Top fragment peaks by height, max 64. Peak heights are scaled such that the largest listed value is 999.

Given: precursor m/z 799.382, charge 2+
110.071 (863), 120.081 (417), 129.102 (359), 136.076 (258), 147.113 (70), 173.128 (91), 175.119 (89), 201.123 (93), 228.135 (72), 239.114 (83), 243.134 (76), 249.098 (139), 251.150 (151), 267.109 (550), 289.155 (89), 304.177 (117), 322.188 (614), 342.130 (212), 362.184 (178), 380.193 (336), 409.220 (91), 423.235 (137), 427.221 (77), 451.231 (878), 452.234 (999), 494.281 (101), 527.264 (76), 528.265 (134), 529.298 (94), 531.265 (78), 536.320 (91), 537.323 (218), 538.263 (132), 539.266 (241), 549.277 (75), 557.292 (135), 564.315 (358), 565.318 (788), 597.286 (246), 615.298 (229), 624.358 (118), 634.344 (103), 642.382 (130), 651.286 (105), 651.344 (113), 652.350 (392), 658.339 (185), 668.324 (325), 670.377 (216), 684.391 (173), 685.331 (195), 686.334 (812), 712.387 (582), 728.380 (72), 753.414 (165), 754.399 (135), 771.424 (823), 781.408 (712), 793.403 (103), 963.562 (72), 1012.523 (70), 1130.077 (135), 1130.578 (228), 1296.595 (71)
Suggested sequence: unknown
Observed mass: 1596.749 Da

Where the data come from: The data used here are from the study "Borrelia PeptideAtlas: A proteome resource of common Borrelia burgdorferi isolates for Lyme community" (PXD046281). The sample originates from Borreliella burgdorferi. Sample details: run type: fraction series; strain: B31-5A4; extract: total proteome, high pH reversed-phase fractionation; fraction: fraction 7.